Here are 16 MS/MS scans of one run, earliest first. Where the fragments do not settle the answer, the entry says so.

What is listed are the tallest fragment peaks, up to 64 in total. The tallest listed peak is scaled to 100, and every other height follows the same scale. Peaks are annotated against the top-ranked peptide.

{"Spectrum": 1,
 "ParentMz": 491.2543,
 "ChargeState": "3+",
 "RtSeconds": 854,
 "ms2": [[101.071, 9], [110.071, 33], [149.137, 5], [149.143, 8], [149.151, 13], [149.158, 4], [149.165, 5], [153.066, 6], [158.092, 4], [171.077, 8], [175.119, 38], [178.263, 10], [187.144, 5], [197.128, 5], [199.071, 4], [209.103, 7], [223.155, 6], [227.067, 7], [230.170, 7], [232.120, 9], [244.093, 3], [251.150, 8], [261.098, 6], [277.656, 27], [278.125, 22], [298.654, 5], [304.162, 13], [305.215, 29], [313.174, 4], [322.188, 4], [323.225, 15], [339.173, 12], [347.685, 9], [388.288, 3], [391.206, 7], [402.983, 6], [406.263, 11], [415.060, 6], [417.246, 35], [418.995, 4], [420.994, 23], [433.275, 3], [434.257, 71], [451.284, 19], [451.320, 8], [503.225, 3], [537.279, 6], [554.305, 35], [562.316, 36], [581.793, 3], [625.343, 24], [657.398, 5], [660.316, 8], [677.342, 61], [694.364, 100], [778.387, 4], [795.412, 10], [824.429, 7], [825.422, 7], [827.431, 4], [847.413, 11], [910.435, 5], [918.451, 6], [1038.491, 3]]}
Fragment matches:
175.12: y1
304.16: y2
417.25: y3
554.31: y4
277.66: y4++
625.34: y5
313.17: y5++
694.36: y6
347.69: y6++
795.41: y7
910.44: y8
1038.49: y9
434.26: b1
562.32: b2
677.34: b3
778.39: b4
847.41: b5
918.45: b6
158.09: y1-NH3
537.28: y4-NH3
339.17: y6-NH3++
660.32: b3-NH3
406.26: a1
153.07: internal TS(-18.01)-H2O
171.08: internal TS(-18.01)
209.10: internal AH
223.16: internal HL-CO
244.09: internal QD
251.15: internal HL
278.13: internal S(-18.01)AH
322.19: internal AHL
391.21: internal S(-18.01)AHL
101.07: Imm-Q
110.07: Imm-H
305.22: intact tag
Suggested sequence: (+304.21)-EQDTS(-18.01)AHLER - highly likely
Modified residues: a TMTpro tag on the N-terminus and dehydration on S5
Chemical formula: C55[13C]7H99N17[15N]2O22
Precursor mass error: +1.6 ppm
Matched intensity: 76%

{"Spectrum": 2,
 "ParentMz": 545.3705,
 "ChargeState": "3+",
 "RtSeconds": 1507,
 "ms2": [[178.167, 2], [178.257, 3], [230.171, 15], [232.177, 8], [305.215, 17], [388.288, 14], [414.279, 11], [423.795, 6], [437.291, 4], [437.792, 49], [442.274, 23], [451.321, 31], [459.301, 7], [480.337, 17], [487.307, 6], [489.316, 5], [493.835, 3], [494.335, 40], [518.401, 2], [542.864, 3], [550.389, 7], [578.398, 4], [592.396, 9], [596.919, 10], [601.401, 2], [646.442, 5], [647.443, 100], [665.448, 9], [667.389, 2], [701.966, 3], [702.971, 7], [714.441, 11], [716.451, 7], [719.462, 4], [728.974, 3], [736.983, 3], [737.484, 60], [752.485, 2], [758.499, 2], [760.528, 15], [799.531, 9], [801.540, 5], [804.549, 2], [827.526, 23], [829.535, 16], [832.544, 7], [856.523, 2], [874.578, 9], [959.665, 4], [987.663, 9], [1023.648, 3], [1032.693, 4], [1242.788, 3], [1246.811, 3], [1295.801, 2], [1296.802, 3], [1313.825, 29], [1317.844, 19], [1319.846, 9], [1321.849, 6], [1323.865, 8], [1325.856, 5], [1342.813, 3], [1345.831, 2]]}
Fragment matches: none made
Suggested sequence: none found

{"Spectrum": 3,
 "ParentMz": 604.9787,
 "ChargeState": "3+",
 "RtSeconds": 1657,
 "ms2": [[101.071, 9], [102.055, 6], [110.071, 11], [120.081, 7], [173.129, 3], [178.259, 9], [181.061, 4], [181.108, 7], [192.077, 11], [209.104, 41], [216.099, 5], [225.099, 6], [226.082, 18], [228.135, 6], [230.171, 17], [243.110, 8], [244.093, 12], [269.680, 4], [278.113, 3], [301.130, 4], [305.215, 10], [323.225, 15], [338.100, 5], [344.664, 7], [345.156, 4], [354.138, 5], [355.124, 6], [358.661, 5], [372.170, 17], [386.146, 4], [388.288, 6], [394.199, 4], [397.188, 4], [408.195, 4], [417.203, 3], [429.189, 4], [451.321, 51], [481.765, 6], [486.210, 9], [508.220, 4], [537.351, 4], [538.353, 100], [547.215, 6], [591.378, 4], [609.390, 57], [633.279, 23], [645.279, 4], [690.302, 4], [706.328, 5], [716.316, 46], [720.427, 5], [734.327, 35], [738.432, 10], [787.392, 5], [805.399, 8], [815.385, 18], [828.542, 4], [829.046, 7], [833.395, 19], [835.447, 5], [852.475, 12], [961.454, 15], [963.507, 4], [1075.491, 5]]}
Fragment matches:
451.32: y1
538.35: y2
269.68: y2++
609.39: y3
738.43: y4
852.48: y5
209.10: b2
372.17: b3
429.19: b4
486.21: b5
633.28: b6
734.33: b7
833.40: b8
417.20: b8++
961.45: b9
1075.49: b10
591.38: y3-H2O
720.43: y4-H2O
835.45: y5-NH3
963.51: y6-NH3
481.77: y6-H2O++
716.32: b7-H2O
358.66: b7-H2O++
815.39: b8-H2O
408.20: b8-H2O++
181.11: a2
706.33: a7
805.40: a8
216.10: internal NE-CO
226.08: internal NE-H2O
228.14: internal VQ
243.11: internal QN
244.09: internal NE
278.11: internal YGG
301.13: internal HY
101.07: Imm-Q
102.06: Imm-E
110.07: Imm-H
120.08: Imm-F
305.22: intact tag
Suggested sequence: AHYGGFTVQNEASK(+304.21) - almost certain
Modified residues: a TMTpro tag on K14
Chemical formula: C74[13C]7H122N20[15N]2O25
Precursor mass error: +0.9 ppm
Matched intensity: 81%
Protein match: Fibrinogen beta chain (Fgb, Q8K0E8)
Organism: Mus musculus

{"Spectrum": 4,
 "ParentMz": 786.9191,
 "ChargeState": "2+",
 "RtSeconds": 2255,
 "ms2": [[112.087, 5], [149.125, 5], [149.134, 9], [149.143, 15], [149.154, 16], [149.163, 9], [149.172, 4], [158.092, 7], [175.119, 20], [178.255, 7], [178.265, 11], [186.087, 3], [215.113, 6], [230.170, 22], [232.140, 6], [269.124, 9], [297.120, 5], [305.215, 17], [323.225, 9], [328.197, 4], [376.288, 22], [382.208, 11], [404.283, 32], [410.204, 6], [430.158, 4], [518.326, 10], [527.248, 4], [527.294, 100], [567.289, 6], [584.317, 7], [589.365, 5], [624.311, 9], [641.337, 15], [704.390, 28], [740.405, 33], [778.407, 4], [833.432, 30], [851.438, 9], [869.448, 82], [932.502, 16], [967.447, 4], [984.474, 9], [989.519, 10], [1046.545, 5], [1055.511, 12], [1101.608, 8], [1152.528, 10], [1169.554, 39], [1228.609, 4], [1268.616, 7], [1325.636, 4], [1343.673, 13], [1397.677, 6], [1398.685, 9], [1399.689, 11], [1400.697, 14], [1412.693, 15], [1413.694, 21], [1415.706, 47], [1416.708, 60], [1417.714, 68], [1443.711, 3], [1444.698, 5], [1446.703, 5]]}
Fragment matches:
175.12: y1
232.14: y2
527.29: y5
584.32: y6
641.34: y7
740.41: y8
869.45: y9
984.47: y10
1055.51: y11
1169.55: y12
404.28: b1
518.33: b2
589.37: b3
704.39: b4
833.43: b5
932.50: b6
989.52: b7
1046.55: b8
1228.61: b10
158.09: y1-NH3
215.11: y2-NH3
328.20: y3-NH3
567.29: y6-NH3
624.31: y7-NH3
851.44: y9-H2O
967.45: y10-NH3
1152.53: y12-NH3
376.29: a1
778.41: precursor-NH3++
186.09: internal NA
297.12: internal GGE(-18.01)A
430.16: internal NADE
112.09: Imm-R-NH3
305.22: intact tag
Suggested sequence: (+304.21)-VNADEVGGE(-18.01)ALGR - highly likely
Modified residues: a TMTpro tag on the N-terminus and dehydration on E9
Chemical formula: C60[13C]7H110N18[15N]2O23
Precursor mass error: +0.5 ppm
Matched intensity: 57%

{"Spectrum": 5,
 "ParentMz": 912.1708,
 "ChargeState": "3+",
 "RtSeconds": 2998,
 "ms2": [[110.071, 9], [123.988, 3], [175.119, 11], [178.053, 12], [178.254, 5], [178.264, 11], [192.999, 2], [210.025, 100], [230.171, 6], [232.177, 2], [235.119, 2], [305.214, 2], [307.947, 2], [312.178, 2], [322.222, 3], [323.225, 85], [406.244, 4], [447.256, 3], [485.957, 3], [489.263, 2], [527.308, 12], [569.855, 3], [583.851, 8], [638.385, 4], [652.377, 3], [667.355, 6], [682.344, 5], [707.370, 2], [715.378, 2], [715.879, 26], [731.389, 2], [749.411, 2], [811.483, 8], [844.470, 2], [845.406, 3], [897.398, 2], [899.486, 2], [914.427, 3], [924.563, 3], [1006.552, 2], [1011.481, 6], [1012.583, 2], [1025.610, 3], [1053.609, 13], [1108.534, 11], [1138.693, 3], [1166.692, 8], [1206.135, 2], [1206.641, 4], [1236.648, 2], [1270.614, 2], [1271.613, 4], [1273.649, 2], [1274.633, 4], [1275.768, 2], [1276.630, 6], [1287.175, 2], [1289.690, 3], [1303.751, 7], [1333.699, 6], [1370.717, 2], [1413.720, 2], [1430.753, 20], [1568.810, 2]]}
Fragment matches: none made
Suggested sequence: unknown

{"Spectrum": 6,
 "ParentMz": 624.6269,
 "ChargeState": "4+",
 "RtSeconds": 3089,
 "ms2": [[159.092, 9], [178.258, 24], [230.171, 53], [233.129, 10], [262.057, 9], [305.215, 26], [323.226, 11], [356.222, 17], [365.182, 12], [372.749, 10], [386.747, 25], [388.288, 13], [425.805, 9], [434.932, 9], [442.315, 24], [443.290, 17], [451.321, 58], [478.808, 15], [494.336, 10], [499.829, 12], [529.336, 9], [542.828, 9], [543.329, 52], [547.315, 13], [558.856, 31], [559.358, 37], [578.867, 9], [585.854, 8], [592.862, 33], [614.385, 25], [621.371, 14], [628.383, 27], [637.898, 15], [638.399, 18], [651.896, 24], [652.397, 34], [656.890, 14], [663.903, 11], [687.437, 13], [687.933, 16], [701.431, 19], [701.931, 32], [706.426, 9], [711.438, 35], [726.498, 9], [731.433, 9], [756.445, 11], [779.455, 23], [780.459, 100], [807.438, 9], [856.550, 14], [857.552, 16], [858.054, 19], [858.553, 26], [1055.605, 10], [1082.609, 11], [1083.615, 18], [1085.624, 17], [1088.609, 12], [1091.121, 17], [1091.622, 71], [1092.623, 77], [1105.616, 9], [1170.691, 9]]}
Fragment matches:
451.32: y1
614.39: y2
711.44: y3
356.22: y3++
547.32: y7++
425.81: b2++
494.34: b3++
558.86: b4++
651.90: b5++
434.93: b5+++
701.43: b6++
159.09: Imm-W
305.22: intact tag
559.36: b4++ iso1
652.40: b5++ iso1
701.93: b6++ iso1
Suggested sequence: (+304.21)-K(+304.21)IHEWVPPSTPYK(+304.21) isolated at M+1 - highly likely
Modified residues: a TMTpro tag on the N-terminus, a TMTpro tag on K1 and a TMTpro tag on K13
Chemical formula: C100[13C]21H187N21[15N]6O28
Matched intensity: 28%
Protein match: NADH dehydrogenase [ubiquinone] 1 alpha subcomplex subunit 12 (Ndufa12, Q7TMF3)
Organism: Mus musculus

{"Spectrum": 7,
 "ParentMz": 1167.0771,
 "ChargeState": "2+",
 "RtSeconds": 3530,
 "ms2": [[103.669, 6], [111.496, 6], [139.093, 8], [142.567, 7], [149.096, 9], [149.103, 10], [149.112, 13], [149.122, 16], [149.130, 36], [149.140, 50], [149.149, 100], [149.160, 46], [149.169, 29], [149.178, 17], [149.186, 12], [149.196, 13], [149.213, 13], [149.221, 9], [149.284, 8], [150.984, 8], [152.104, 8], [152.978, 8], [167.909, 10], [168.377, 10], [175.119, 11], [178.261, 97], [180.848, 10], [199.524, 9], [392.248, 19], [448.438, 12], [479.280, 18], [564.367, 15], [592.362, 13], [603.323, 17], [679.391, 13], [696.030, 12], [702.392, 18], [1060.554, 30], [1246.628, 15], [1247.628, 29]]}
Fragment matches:
175.12: y1
603.32: y6
702.39: y7
1060.55: y10
1246.63: y12
392.25: b1
479.28: b2
592.36: b3
679.39: b4
564.37: a3
1247.63: y12 iso1
Suggested sequence: (+304.21)-SSLSYEDADC(+57.02)VVVIGGNSR isolated at M+1 - almost certain
Modified residues: a TMTpro tag on the N-terminus and carbamidomethylation on C10
Chemical formula: C91[13C]7H159N25[15N]2O36S
Matched intensity: 25%
Protein match: Macrophage mannose receptor 1 (Mrc1, Q61830)
Organism: Mus musculus

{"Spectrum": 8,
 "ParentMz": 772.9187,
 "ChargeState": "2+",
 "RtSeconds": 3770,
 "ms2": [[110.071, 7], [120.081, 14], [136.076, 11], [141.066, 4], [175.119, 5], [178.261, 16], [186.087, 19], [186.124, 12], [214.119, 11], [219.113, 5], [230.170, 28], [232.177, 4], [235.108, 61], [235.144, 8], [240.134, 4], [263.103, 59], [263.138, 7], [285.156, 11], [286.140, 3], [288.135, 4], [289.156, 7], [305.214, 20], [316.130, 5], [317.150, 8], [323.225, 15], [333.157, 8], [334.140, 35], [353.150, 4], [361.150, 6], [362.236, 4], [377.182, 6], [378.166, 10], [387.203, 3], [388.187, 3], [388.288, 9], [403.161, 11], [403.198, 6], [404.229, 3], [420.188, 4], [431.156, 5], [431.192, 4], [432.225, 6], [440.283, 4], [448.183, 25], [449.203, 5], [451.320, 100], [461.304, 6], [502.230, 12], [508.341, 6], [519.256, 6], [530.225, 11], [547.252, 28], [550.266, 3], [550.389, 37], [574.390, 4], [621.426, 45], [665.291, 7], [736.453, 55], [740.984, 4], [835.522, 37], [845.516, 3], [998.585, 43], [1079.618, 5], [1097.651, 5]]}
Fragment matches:
451.32: y1
550.39: y2
621.43: y3
736.45: y4
835.52: y5
998.59: y6
1097.65: y7
263.10: b2
334.14: b3
448.18: b4
547.25: b5
316.13: b3-H2O
431.16: b4-NH3
530.23: b5-NH3
235.11: a2
420.19: a4
519.26: a5
186.09: internal AN
186.12: internal NV-CO
214.12: internal NV
219.11: internal FA
235.14: internal VY-CO
263.14: internal VY
285.16: internal ANV
286.14: internal VDA
333.16: internal FAN
377.18: internal NVY
378.17: internal YVD
432.23: internal FANV
449.20: internal YVDA
120.08: Imm-F
136.08: Imm-Y
305.21: intact tag
Suggested sequence: DFANVYVDAVK(+304.21) - almost certain
Modified residues: a TMTpro tag on K11
Chemical formula: C65[13C]7H110N14[15N]2O21
Precursor mass error: +1.4 ppm
Matched intensity: 77%
Protein match: Apolipoprotein A-I (Apoa1, Q00623)
Organism: Mus musculus

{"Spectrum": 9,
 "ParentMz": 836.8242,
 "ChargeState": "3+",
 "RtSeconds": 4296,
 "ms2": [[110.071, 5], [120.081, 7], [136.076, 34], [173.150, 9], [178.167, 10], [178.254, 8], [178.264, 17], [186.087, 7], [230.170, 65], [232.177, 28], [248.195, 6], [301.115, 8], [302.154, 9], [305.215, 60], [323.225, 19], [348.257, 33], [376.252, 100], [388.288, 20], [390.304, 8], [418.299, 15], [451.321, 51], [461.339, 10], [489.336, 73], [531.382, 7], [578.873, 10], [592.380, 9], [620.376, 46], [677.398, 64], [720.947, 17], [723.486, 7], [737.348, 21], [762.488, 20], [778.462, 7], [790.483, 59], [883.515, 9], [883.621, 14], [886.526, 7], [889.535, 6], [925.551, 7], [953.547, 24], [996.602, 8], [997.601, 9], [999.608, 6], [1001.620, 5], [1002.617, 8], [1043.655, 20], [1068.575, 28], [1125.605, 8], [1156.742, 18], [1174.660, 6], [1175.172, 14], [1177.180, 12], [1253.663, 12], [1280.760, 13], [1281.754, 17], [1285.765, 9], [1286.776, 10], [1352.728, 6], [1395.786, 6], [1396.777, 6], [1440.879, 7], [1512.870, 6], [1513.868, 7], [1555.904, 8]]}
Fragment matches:
451.32: y1
883.62: y2
1043.66: y3
1156.74: y4
578.87: y4++
1440.88: y7
720.95: y7++
1555.90: y8
778.46: y8++
376.25: b1
489.34: b2
620.38: b3
677.40: b4
790.48: b5
953.55: b6
1068.58: b7
1125.61: b8
1253.66: b9
1352.73: b10
348.26: a1
461.34: a2
592.38: a3
762.49: a5
925.55: a6
186.09: internal GQ
301.12: internal N(+0.98)GQ
302.15: internal LMG
136.08: Imm-Y
305.22: intact tag
Suggested sequence: (+304.21)-ALMGLYN(+0.98)GQVLC(+57.02)K(+304.21)K(+304.21) - almost certain
Modified residues: a TMTpro tag on the N-terminus, deamidation on N7, carbamidomethylation on C12, a TMTpro tag on K13 and a TMTpro tag on K14
Chemical formula: C94[13C]21H193N21[15N]6O29S2
Precursor mass error: +3.3 ppm
Matched intensity: 65%
Protein match: Trifunctional enzyme subunit alpha, mitochondrial (Hadha, Q8BMS1)
Organism: Mus musculus

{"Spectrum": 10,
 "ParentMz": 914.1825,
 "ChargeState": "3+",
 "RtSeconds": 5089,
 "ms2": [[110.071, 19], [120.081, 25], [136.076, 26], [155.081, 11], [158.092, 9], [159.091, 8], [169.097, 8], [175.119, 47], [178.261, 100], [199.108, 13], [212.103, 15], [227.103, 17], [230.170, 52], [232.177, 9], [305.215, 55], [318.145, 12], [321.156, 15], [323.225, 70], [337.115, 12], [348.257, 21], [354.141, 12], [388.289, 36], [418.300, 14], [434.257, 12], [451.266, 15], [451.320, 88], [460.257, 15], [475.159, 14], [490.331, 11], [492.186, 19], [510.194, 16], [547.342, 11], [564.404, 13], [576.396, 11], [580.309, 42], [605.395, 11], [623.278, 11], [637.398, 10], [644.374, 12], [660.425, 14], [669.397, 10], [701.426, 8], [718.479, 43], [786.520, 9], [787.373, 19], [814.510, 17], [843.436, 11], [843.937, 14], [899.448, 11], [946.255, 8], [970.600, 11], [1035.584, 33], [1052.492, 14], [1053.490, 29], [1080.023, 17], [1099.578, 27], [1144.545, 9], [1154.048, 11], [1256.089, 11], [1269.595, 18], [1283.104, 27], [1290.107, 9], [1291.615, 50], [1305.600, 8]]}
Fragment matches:
451.32: y1
669.40: y3
1099.58: y7
490.33: b2
701.43: b4
814.51: b5
970.60: b7
644.37: b10++
605.40: y3-CH4SO
1035.58: y7-CH4SO
786.52: a5
120.08: Imm-F
136.08: Imm-Y
305.22: intact tag
Suggested sequence: K(+304.21)GPNIVGPYGILQPFADAM(+15.99)K(+304.21) - about even; else (+304.21)-KGPNIVGPYGILQPFADAM(+15.99)K(+304.21) - less likely

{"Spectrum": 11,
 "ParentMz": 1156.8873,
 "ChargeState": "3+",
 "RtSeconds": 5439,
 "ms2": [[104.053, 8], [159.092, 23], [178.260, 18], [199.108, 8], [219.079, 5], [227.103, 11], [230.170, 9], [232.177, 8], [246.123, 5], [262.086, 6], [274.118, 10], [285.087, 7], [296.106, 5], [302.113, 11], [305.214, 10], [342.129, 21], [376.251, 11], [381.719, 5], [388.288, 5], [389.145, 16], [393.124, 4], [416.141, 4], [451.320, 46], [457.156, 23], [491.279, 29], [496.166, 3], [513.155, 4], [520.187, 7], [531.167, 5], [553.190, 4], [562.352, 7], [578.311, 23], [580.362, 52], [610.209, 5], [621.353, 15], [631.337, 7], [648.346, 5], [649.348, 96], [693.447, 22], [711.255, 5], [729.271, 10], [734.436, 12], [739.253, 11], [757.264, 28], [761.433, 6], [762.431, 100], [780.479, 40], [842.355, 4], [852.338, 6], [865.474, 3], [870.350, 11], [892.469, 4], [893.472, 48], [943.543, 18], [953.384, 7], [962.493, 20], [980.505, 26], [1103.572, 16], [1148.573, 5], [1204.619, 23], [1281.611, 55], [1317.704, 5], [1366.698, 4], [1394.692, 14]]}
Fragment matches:
451.32: y1
580.36: y2
693.45: y3
780.48: y4
943.54: y5
1103.57: y6
1204.62: y7
1317.70: y8
376.25: b1
491.28: b2
578.31: b3
649.35: b4
762.43: b5
893.47: b6
980.51: b7
1281.61: b9
1394.69: b10
562.35: y2-H2O
631.34: b4-H2O
962.49: b7-H2O
1148.57: b8-H2O
621.35: a4
734.44: a5
865.47: a6
1366.70: a10
199.11: internal PE-CO
219.08: internal MS
227.10: internal PE
246.12: internal SW-CO
262.09: internal TC(+57.02)
274.12: internal SW
302.11: internal WD
342.13: internal PED
389.15: internal SWD
457.16: internal PEDD
520.19: internal MSWD
104.05: Imm-M
159.09: Imm-W
305.21: intact tag
Suggested sequence: (+304.21)-ADSAIMSWDIPEDDGGGEITC(+57.02)YSIEK(+304.21) isolated at M+1 - almost certain
Modified residues: a TMTpro tag on the N-terminus, carbamidomethylation on C21 and a TMTpro tag on K26
Chemical formula: C137[13C]14H233N31[15N]4O53S2
Matched intensity: 82%
Protein match: Titin (Ttn, A2ASS6)
Organism: Mus musculus

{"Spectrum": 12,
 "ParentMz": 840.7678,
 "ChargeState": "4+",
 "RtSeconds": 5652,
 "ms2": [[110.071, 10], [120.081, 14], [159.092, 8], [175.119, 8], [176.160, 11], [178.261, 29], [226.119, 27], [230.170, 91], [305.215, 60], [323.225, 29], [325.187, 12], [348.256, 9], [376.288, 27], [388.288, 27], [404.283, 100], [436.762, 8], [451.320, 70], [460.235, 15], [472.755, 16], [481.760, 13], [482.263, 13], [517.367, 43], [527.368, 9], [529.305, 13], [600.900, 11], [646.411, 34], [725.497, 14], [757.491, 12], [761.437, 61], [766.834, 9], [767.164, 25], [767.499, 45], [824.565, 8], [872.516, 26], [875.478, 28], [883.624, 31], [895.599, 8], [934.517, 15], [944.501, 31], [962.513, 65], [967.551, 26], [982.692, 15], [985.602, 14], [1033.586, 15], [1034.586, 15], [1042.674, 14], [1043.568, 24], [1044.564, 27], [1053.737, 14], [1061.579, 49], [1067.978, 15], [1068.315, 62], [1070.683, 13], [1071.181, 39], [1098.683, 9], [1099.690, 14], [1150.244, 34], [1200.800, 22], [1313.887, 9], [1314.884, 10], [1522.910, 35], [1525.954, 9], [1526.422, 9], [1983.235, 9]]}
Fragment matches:
451.32: y1
883.62: y2
982.69: y3
1053.74: y4
527.37: y4++
1200.80: y5
600.90: y5++
1313.89: y6
766.83: y12+++
404.28: b1
517.37: b2
646.41: b3
761.44: b4
875.48: b5
962.51: b6
1061.58: b7
944.50: b6-H2O
1043.57: b7-H2O
1044.56: b7-NH3
376.29: a1
934.52: a6
1033.59: a7
226.12: internal PQ
325.19: internal VPQ
757.49: internal PQVK(+304.21)
872.52: internal PQVK(+304.21)D
985.60: internal PQVK(+304.21)DI
120.08: Imm-F
305.22: intact tag
767.16: y12+++ iso1
767.50: y12+++ iso2
1034.59: a7 iso1
1314.88: y6 iso1
Suggested sequence: (+304.21)-VLEDNSVPQVK(+304.21)DIIFAVK(+304.21)K(+304.21) isolated at M+1 - more likely than not; else (+304.21)-VLEDNSVPQ(+0.98)VK(+304.21)DIIFAVK(+304.21)K(+304.21) - less likely
Protein match: Pyruvate dehydrogenase E1 component subunit beta, mitochondrial (Pdhb, Q9D051)
Organism: Mus musculus

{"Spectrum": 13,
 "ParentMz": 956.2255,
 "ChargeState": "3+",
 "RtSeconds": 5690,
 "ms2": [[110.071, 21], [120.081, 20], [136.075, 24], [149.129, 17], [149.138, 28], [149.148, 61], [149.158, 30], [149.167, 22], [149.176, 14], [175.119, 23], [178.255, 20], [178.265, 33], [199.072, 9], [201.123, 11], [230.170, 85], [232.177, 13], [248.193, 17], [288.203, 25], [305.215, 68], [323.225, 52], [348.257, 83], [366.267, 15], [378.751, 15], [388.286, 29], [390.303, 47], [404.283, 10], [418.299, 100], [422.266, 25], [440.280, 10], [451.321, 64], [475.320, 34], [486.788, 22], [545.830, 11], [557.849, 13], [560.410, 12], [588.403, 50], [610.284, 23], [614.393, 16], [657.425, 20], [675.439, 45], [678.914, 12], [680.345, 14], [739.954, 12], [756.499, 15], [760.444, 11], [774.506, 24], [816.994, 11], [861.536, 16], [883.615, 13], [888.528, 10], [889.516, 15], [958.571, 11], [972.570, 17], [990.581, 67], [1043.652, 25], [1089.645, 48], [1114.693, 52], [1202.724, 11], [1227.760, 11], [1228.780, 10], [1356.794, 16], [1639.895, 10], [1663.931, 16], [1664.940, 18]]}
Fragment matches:
451.32: y1
883.62: y2
1043.65: y3
1114.69: y4
557.85: y4++
1227.76: y5
614.39: y5++
678.91: y6++
760.44: y7++
1663.93: y9
418.30: b1
475.32: b2
588.40: b3
675.44: b4
774.51: b5
861.54: b6
990.58: b7
1089.65: b8
1202.72: b9
657.43: b4-H2O
756.50: b5-H2O
972.57: b7-H2O
390.30: a1
560.41: a3
201.12: internal LS
136.08: Imm-Y
305.22: intact tag
1664.94: y9 iso1
Suggested sequence: (+304.21)-IGLSVSEVISGYEIAC(+57.02)K(+304.21)K(+304.21) isolated at M+1 - almost certain
Modified residues: a TMTpro tag on the N-terminus, carbamidomethylation on C16, a TMTpro tag on K17 and a TMTpro tag on K18
Chemical formula: C110[13C]21H220N24[15N]6O37S
Matched intensity: 51%

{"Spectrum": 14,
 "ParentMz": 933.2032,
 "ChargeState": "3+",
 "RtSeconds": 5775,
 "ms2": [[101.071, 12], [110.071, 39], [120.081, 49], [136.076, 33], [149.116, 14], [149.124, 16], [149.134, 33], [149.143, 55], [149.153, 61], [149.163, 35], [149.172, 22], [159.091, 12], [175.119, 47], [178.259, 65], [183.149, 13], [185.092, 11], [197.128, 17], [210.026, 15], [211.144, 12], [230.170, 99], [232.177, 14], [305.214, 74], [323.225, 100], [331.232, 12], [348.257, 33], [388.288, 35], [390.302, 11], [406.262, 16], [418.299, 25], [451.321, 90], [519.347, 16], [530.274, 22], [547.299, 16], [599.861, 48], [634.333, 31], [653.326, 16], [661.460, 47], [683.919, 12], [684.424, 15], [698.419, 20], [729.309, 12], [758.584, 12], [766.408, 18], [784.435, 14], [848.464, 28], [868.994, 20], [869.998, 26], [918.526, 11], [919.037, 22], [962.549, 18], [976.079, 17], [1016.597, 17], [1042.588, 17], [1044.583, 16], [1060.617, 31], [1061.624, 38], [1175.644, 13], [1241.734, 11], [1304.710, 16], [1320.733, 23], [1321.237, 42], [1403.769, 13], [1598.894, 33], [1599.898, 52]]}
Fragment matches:
175.12: y1
547.30: y4
634.33: y5
848.46: y7
1060.62: y9
1175.64: y10
1598.89: y14
406.26: b1
653.33: b3
766.41: b4
599.86: b5++
868.99: b10++
918.53: b11++
530.27: y4-NH3
1016.60: b13-H2O++
101.07: Imm-Q
120.08: Imm-F
305.21: intact tag
1061.62: y9 iso1
1599.90: y14 iso1
Suggested sequence: (+304.21)-TSC(+57.02)LK(+304.21)PVVQDVLTISPFQR isolated at M+1 - highly likely
Modified residues: a TMTpro tag on the N-terminus, carbamidomethylation on C3 and a TMTpro tag on K5
Chemical formula: C113[13C]14H212N28[15N]4O35S
Matched intensity: 32%
Protein match: Complement component C6 (C6, E9Q6D8)
Organism: Mus musculus

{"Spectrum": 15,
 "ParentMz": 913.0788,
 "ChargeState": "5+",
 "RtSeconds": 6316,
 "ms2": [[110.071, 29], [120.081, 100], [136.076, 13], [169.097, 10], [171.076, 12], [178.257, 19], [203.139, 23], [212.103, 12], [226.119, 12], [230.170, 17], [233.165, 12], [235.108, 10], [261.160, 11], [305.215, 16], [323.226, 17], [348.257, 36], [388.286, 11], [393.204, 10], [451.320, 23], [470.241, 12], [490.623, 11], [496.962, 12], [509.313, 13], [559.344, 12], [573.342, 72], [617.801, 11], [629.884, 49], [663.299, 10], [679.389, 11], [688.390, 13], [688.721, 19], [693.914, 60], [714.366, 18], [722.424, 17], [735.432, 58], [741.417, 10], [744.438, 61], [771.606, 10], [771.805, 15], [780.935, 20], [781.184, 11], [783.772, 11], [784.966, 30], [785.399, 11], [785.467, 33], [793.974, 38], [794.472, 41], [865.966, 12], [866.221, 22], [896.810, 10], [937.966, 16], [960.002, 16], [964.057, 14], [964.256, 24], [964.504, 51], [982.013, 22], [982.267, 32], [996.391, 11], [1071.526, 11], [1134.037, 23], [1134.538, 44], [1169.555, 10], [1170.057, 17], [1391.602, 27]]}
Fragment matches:
203.14: y2
509.31: b6++
573.34: b7++
629.88: b8++
693.91: b9++
744.44: b10++
793.97: b11++
688.72: b16+++
783.77: b18+++
896.81: b21+++
735.43: b10-H2O++
784.97: b11-H2O++
785.47: b11-NH3++
226.12: internal PQ
233.17: internal LF-CO
235.11: internal SF
261.16: internal LF
110.07: Imm-H
120.08: Imm-F
305.22: intact tag
794.47: b11++ iso1
Suggested sequence: (+304.21)-RLFPQAQIQTVPN(+0.98)AGHWVHSDK(+304.21)PQDFMDAVTSFLA - more likely than not; else (+304.21)-RLFPQAQIQTVPNAGHWVHSDK(+304.21)PQDFMDAVTSFLA isolated at M+1 - less likely; else (+304.21)-RLFPQAQIQTVPNAGHWVHSDK(+304.21)PQ(+0.98)DFMDAVTSFLA - less likely
Protein match: sn-1-specific diacylglycerol lipase ABHD11 (Abhd11, Q8K4F5)
Organism: Mus musculus

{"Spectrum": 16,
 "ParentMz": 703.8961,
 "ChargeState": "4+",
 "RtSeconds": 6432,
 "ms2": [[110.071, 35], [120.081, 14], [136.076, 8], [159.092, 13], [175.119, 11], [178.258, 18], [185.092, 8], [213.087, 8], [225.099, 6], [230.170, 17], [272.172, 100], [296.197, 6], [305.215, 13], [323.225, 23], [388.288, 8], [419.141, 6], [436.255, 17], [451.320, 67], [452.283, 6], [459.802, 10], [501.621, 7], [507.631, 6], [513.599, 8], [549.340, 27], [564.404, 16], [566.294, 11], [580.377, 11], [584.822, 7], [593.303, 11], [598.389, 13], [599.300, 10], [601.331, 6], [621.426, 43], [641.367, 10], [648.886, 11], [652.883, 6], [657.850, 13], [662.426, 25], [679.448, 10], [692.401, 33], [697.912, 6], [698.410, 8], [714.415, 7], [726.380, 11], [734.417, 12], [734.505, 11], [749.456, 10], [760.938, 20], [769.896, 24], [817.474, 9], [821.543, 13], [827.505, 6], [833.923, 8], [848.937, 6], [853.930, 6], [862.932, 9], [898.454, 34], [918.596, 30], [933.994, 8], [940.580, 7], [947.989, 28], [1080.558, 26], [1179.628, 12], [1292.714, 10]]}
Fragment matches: none made
Suggested sequence: none found

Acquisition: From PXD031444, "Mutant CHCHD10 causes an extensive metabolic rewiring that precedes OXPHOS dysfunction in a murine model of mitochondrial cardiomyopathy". This one is from Mus musculus. The sample: material: heart. The protein sample was treated with trypsin for digestion. Precursors were fragmented using HCD; instrument: Orbitrap Fusion Lumos.